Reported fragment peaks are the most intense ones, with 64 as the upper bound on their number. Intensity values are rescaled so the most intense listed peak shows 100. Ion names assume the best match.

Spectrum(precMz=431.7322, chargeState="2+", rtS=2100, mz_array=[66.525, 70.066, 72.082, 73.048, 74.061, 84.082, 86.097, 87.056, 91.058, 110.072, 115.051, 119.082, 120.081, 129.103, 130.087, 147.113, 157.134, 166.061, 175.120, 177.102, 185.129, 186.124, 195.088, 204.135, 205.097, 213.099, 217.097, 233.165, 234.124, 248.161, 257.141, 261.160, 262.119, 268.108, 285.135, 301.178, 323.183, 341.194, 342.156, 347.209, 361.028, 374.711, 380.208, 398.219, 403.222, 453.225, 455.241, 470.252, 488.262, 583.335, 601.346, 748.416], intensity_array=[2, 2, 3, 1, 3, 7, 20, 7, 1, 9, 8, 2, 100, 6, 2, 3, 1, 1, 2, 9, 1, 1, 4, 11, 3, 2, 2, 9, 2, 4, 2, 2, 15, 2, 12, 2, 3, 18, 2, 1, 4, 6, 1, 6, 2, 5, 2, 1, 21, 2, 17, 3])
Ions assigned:
147.113,y1
204.135,y2
341.194,y3
488.262,y4
601.346,y5
301.178,y5++
748.416,y6
374.711,y6++
403.222,y7++
115.051,b2
262.119,b3
129.103,y1-H2O
130.087,y1-NH3
186.124,y2-H2O
323.183,y3-H2O
470.252,y4-H2O
87.056,a2
234.124,a3
177.102,int(GF-CO)
195.088,int(HG)
205.097,int(GF)
233.165,int(FL-CO)
257.141,int(FH-CO)
261.160,int(FL)
285.135,int(FH)
342.156,int(FHG)
398.219,int(LFH)
455.241,int(LFHG)
84.082,imm. K-NH3
86.097,imm. L/I
110.072,imm. H
120.081,imm. F
ID: GGFLFHGK
Conf.: 0.99
Modifications: none
Molecular formula: C42H59N11O9
Monoisotopic mass: 861.4497 Da
Precursor mass error: +0.1 ppm
Backbone bonds with an ion: 7 of 7
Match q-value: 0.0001
Protein match: Large ribosomal subunit protein uL18 (rplR, A1B043)
Location: 97-104
Species: Paracoccus denitrificans

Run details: The sample is from Paracoccus denitrificans PD1222. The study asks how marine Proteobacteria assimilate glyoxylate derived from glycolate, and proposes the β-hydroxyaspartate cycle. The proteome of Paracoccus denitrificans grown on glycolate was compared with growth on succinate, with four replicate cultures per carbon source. Digestion protease: trypsin. Analysis was carried out on Q Exactive.